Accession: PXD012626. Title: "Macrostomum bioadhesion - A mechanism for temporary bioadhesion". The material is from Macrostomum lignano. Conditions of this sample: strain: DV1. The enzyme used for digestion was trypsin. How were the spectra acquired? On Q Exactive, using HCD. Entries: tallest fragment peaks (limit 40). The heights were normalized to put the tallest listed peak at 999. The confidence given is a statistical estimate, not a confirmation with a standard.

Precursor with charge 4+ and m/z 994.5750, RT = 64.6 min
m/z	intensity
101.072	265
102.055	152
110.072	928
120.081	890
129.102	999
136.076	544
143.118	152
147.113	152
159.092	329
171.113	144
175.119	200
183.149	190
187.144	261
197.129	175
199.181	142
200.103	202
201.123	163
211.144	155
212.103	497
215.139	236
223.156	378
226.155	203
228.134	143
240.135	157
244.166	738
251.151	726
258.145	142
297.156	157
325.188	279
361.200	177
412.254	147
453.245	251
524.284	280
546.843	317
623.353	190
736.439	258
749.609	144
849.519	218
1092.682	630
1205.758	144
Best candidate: HLQLAIRNDEELNKLLSGVTIAQGGVLPNIQAVLLPK [possible]
Neutral mass: 3974.271 Da
Peak labels: 101.072 [immonium Q]; 102.055 [immonium E]; 110.072 [immonium H]; 129.102 [y1-18]; 147.113 [y1]; 223.156 [a2]; 226.155 [y2-18]; 240.135 [internal-LSG-18]; 244.166 [y2]; 251.151 [b2]; 258.145 [internal-LSG]; 325.188 [internal-LPN]; 361.200 [b3-18]; 412.254 [internal-IQAV]; 453.245 [internal-PNIQ]; 524.284 [internal-PNIQA]; 546.843 [y10^2]; 623.353 [internal-PNIQAV]; 1092.682 [y10]; 1205.758 [y11]